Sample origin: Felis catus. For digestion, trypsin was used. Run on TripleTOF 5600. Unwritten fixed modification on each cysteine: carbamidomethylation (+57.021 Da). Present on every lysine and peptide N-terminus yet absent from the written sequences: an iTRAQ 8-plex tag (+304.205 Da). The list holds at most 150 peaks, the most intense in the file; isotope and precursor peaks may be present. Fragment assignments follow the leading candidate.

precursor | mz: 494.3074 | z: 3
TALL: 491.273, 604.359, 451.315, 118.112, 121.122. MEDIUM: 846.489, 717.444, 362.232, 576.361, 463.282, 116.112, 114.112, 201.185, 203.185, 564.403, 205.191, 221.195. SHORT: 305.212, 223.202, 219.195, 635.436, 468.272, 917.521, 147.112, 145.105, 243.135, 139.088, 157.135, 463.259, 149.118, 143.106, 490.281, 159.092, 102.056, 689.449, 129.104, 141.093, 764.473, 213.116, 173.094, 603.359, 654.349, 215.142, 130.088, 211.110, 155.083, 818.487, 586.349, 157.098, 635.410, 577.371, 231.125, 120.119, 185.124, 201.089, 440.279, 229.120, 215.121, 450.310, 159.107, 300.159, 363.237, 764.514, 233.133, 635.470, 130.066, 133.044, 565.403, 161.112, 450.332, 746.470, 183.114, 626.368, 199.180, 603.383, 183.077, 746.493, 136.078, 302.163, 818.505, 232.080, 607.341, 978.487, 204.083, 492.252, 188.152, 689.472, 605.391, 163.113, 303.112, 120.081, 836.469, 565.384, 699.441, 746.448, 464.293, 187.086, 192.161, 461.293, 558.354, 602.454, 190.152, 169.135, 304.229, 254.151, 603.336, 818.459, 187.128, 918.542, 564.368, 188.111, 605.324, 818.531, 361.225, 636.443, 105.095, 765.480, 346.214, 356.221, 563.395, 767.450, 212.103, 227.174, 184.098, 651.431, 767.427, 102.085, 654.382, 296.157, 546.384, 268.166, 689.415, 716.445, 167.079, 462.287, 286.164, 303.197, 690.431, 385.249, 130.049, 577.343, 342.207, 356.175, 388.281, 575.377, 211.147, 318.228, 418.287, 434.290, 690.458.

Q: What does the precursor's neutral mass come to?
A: Taking the proton mass 1.00728 off the m/z and then multiplying by 3 gives 1479.900 Da.

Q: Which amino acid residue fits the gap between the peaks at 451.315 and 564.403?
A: The peaks are 113.088 apart, matching leucine or isoleucine (L/I) with residue mass 113.084.

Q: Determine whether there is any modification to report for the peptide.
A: No, none.

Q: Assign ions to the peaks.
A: 102.06 imm(E); 114.11 reporter; 116.11 reporter; 118.11 reporter; 120.12 reporter; 121.12 reporter; 199.18 internal LL-CO; 227.17 internal LL; 243.14 internal EL; 305.21 cleaved tag; 318.23 y3++; 362.23 b1; 363.24 b1 isotope; 434.29 y1-NH3; 451.32 y1; 463.28 a2; 491.27 b2; 564.40 y2; 565.40 y2 isotope; 576.36 a3; 586.35 b3-H2O; 604.36 b3; 635.44 y3; 636.44 y3 isotope; 689.45 a4; 690.46 a4 isotope; 699.44 b4-H2O; 717.44 b4; 746.47 y4-H2O; 764.47 y4; 765.48 y4 isotope; 818.49 a5; 846.49 b5; 917.52 b6

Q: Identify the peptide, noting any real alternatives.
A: GELLEAIK, 99%

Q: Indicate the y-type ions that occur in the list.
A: y1, y2, y3 and y4.